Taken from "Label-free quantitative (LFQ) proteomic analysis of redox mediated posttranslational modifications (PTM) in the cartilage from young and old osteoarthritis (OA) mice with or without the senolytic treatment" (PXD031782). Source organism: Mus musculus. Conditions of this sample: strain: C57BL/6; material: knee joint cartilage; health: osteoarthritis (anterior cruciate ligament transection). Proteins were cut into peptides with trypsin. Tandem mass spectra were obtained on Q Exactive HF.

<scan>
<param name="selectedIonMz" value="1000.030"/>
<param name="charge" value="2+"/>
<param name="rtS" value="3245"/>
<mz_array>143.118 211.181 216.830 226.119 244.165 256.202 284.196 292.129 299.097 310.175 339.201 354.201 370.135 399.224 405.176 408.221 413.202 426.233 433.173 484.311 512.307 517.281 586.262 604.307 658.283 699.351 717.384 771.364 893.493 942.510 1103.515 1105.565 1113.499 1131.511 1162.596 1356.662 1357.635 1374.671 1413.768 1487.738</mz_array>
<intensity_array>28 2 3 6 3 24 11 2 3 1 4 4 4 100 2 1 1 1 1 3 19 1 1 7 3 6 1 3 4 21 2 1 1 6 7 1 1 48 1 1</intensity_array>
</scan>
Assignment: (+57.02)-IIDLIPDGYPQISC(+57.02)LPK (moderate)
Explained peaks: 244.17 y2 | 517.28 y4 | 604.31 y5 | 717.38 y6 | 942.51 y8 | 1105.57 y9 | 1162.60 y10 | 1374.67 y12 | 1487.74 y13 | 284.20 b2 | 399.22 b3 | 512.31 b4 | 1356.66 y12-H2O | 1357.64 y12-NH3 | 143.12 a1 | 256.20 a2 | 484.31 a4 | 226.12 int(PQ) | 339.20 int(PQI) | 426.23 int(PQIS) | 433.17 int(PDGY) | 586.26 int(PQISC(+57.02)) | 658.28 int(PDGYPQ) | 699.35 int(PQISC(+57.02)L)